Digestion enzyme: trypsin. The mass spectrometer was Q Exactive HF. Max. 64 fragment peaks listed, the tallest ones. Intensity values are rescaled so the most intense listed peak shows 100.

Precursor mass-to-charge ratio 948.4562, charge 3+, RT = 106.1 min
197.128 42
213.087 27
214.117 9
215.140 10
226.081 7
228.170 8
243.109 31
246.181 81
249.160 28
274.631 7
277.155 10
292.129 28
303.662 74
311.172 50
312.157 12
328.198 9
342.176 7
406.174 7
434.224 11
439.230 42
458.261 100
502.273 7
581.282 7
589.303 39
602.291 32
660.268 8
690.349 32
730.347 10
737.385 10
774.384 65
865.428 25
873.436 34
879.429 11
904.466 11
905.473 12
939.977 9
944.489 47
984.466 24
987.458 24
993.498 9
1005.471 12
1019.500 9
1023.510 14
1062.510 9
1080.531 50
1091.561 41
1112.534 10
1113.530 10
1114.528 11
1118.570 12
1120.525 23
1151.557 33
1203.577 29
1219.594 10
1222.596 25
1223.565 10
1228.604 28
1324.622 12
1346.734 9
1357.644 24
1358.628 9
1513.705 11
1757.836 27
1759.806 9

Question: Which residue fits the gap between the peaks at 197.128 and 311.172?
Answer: A difference of 114.044 is observed; it matches asparagine (N), residue mass 114.043.

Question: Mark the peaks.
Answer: 246.18 = y2, 458.26 = y4, 589.30 = y5, 774.38 = y7, 873.44 = y8, 944.49 = y9, 1091.56 = y10, 1228.60 = y11, 1357.64 = y12, 1757.84 = y16, 879.43 = y16(2+), 993.50 = y18(2+), 197.13 = b2, 311.17 = b3, 439.23 = b4, 602.29 = b5, 730.35 = b6, 987.46 = b8, 228.17 = y2-H2O, 984.47 = y18-H2O(2+), 1112.53 = y20-H2O(2+), 213.09 = internal PD, 214.12 = internal VN, 243.11 = internal NQ, 292.13 = internal QY, 312.16 = internal PDV, 342.18 = internal VNQ, 406.17 = internal NQY

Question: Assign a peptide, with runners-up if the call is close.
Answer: PVNQYQQEVGETLEHFAVGQMPDVK (0.99)
Further peaks fit a co-eluting peptide: TIAAAQYASGADVIYQAAGGTGAGVFSEAK, charge 3, m/z 949.14; its peaks: 215.14 = b2, 434.22 = y4, 737.39 = y7, 1023.51 = y11, 1080.53 = y12, 1120.53 = b12, 1219.59 = b13